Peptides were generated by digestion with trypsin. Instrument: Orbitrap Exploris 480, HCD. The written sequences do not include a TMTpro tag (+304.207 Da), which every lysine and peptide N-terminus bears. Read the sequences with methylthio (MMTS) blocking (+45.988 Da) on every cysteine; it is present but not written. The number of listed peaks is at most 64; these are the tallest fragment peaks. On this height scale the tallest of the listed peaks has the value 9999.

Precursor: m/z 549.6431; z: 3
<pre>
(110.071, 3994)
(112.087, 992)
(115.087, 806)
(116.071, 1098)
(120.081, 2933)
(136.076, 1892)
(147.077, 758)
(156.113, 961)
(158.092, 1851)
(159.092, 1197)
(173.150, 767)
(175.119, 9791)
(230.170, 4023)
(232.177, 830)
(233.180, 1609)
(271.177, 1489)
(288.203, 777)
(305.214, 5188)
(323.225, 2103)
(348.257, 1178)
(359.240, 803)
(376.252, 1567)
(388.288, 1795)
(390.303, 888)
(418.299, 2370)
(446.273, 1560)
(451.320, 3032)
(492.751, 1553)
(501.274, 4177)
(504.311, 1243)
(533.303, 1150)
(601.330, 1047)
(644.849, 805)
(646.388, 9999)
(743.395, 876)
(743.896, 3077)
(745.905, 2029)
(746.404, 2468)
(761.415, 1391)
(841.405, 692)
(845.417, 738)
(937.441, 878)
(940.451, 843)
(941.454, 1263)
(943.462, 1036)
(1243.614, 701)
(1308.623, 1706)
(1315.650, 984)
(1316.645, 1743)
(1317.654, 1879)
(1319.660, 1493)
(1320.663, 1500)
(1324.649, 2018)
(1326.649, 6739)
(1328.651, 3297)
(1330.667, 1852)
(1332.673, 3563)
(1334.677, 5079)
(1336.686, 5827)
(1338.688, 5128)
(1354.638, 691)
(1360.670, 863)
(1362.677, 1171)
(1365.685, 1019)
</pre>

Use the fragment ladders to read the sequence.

The precursor, m/z 549.6431 with charge state 3+, has neutral mass 1645.907 Da.

y ions: C-terminus first, starting mass water plus a proton (19.018):
y1 175.119: +156.101 = R
y2 288.203: +113.084 = L/I
y3 359.240: +71.037 = A
y4 446.273: +87.033 = S
y5 533.303: +87.030 = S
y6 646.388: +113.085 = L/I
y7 761.415: +115.027 = D
From the final y ion to the whole peptide (MH+): 885.50 = a gap that fits C(+45.99) + K(+304.21), after taking off the terminal +304.21 (order open)

Result: [885.50 Da]DLSSALR, incomplete where a mass is shown. Read L as L or I.

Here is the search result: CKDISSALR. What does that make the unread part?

885.50 Da is (+304.21)-C(+45.99)K(+304.21), whose residues add up to 885.506.
Peptide mass: 1645.914 Da (calculated).

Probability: 0.99
Annotated peaks:
175.119: y1
288.203: y2
359.240: y3
446.273: y4
533.303: y5
646.388: y6
761.415: y7
501.274: b3++
601.330: b5++
644.849: b6++
158.092: y1-NH3
271.177: y2-NH3
112.087: R-NH3 immonium
305.214: whole tag